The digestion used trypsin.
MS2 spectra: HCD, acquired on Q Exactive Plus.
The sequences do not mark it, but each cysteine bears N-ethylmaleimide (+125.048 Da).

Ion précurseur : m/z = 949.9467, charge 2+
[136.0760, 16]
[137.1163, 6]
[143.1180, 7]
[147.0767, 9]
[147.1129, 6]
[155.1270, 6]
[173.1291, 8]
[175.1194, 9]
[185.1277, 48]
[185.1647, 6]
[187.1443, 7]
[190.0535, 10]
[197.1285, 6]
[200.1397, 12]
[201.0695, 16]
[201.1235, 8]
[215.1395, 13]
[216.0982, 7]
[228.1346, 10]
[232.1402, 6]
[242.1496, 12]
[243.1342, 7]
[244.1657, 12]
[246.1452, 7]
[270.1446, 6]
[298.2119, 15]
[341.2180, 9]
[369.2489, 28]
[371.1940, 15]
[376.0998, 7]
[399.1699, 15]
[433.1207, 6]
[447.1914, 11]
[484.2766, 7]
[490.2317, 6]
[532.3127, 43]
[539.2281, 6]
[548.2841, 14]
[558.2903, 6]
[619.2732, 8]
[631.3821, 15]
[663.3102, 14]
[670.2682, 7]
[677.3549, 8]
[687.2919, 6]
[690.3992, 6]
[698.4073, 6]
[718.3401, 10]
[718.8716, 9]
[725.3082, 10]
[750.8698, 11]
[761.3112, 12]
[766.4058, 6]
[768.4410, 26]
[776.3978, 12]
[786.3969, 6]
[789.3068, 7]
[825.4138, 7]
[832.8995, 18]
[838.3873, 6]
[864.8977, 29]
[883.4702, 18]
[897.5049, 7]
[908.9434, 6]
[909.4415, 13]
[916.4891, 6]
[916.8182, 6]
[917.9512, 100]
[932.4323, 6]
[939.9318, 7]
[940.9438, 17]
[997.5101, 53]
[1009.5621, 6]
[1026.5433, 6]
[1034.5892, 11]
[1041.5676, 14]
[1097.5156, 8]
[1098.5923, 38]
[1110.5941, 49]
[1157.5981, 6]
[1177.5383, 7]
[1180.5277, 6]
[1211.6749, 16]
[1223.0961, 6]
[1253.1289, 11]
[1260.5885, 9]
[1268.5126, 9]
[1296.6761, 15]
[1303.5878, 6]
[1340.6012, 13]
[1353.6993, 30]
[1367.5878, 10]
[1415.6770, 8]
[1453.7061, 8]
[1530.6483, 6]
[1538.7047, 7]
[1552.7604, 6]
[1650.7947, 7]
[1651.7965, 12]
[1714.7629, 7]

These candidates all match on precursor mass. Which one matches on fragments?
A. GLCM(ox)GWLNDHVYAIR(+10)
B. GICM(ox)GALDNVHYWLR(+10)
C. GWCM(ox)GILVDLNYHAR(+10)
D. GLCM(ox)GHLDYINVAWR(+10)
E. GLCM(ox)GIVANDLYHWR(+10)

A
Compare the matched b and y ions: 20 for A, 11 for B, 5 for C, 9 for D and 8 for E.

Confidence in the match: high
Fragment assignments: 185.1277 [y1]; 298.2119 [y2]; 369.2489 [y3]; 532.3127 [y4]; 631.3821 [y5]; 768.4410 [y6]; 883.4702 [y7]; 997.5101 [y8]; 1110.5941 [y9]; 1296.6761 [y10]; 1353.6993 [y11]; 677.3549 [y11 2+]; 750.8698 [y12 2+]; 864.8977 [y13 2+]; 399.1699 [b3]; 789.3068 [b6]; 1268.5126 [b10]; 1367.5878 [b11]; 1530.6483 [b12]; 1714.7629 [b14]; 718.8716 [y12-CH4SO 2+]; 832.8995 [y13-CH4SO 2+]; 539.2281 [b5-CH4SO]; 725.3082 [b6-CH4SO]; 838.3873 [b7-CH4SO]; 1303.5878 [b11-CH4SO]; 143.1180 [a2]; 761.3112 [a6]; 917.9512 [prec-CH4SO 2+]; 940.9438 [prec-H2O 2+]; 433.1207 [int. CM(ox)G]; 136.0760 [Y immonium]